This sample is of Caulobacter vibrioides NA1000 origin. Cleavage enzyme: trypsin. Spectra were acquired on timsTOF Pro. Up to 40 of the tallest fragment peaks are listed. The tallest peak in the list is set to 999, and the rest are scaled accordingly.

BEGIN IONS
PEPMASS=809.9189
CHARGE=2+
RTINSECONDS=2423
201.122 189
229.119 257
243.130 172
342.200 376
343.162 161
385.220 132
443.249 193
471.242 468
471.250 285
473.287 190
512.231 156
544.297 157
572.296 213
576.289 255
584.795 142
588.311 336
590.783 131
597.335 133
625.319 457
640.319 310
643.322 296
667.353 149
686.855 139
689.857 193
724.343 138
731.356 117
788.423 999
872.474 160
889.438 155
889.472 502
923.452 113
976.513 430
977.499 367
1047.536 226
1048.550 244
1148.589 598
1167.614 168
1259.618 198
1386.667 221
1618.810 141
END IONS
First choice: DLLETASTSIDQVAR
Certainty: secure, 99%
Lower-ranked matches: none
Formula: C67H115N19O27; Calculated mass: 1617.8210 Da; Precursor error: +1.4 ppm; Backbone bonds with an ion: 9 of 14; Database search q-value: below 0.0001; Taxon: Caulobacter vibrioides; Precursor neutral mass: 1617.823 Da
What each peak is:
788.42 → y7
1148.59 → y11
889.47 → y8
471.24 → b4
625.32 → b6-H2O
976.51 → y9
342.20 → b3
588.31 → y5
643.32 → b6
229.12 → b2
1047.54 → y10
572.30 → b5
1259.62 → y12-H2O
443.25 → a4
473.29 → y4
201.12 → a2
343.16 → int DQV
544.30 → a5
686.86 → y13-H2O++